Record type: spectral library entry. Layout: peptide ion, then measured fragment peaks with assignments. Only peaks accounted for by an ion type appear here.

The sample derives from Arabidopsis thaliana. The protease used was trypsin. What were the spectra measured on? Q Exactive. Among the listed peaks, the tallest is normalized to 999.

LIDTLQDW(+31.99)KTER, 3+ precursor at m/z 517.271
[489.211,427] "y7-NH3++"; [533.304,830] "y4"; [554.269,329] "y8++"; [653.312,333] "y10-H2O++"; [662.313,866] "y10++"; [733.363,850] "y5-H2O"; [751.378,542] "y5"; [866.410,999] "y6"; [994.467,925] "y7"
Posterior probability: 90%

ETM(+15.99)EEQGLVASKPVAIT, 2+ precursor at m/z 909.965
[360.121,420] "b3-H2O"; [489.164,588] "b4-H2O"; [500.310,569] "y5"; [507.179,186] "b4"; [618.211,322] "b5-H2O"; [628.406,258] "y6"; [636.220,198] "b5"; [715.438,327] "y7"; [746.264,159] "b6-H2O"; [786.477,999] "y8";
[803.287,785] "b7-H2O"; [821.303,135] "b7"; [885.544,715] "y9"; [916.378,454] "b8-H2O"; [998.637,112] "y10"; [1015.449,231] "b9-H2O"; [1033.453,214] "b9"; [1055.648,829] "y11"; [1166.678,157] "y12-NH3"; [1183.710,185] "y12";
[1312.752,237] "y13"
Posterior probability: 99%

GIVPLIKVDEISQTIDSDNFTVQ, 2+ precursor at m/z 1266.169
[432.135,93] "int DSDN"; [551.391,100] "int PLIKV"; [593.406,365] "b6"; [721.501,118] "b7"; [738.431,126] "b14-H2O++"; [795.459,323] "b15-NH3++"; [820.569,356] "b8"; [935.596,254] "b9"; [1064.633,435] "b10"; [1093.078,320] "b20++";
[1177.727,918] "b11"; [1392.823,678] "b13"; [1493.863,295] "b14"; [1588.936,856] "b15-H2O"; [1606.950,944] "b15"; [1721.978,999] "b16"; [1924.047,738] "b18"
Posterior probability: 99%